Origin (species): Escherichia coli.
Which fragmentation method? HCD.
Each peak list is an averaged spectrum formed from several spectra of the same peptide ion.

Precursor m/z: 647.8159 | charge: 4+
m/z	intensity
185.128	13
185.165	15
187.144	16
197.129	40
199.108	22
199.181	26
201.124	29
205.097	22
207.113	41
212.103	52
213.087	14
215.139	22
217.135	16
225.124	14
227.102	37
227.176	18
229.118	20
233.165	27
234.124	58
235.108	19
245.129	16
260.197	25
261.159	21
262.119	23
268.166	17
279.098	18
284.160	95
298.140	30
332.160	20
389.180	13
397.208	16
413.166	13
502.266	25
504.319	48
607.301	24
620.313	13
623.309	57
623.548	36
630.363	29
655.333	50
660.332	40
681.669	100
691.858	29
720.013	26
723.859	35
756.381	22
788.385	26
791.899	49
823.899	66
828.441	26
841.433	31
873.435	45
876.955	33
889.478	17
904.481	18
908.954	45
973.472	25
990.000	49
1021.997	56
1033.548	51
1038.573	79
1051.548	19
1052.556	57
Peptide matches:
- VPAYDPEAVAEHAIGM[Oxidation]MMTLNRR, probability 35%
- VPAYDPEAVAEHAIGMM[Oxidation]MTLNRR, probability 30%
- VPAYDPEAVAEHAIGMMM[Oxidation]TLNRR, probability 30%
Same sequence; the site is what is uncertain.
Protein match: D-lactate dehydrogenase (ldhA, P52643); Position in protein: 97-119; Taxon: Escherichia coli
Peak assignments (best match):
197.13 b_2
268.17 b_3
298.14 PEA internal
332.16 PAY internal
389.18 AIGM[Oxidation] internal
397.21 PEAV internal
413.17 DPEA internal
655.33 y_11(2+)
681.67 y_18(3+)
691.86 y_12-64(2+)
720.01 y_19(3+)
723.86 y_12(2+)
756.38 y_13-64(2+)
788.39 y_13(2+)
791.90 y_14-64(2+)
823.90 y_14(2+)
841.43 y_15-64(2+)
873.44 y_15(2+)
876.96 y_16-64(2+)
908.95 y_16(2+)
973.47 y_17(2+)
990.00 y_18-64(2+)
1022.00 y_18(2+)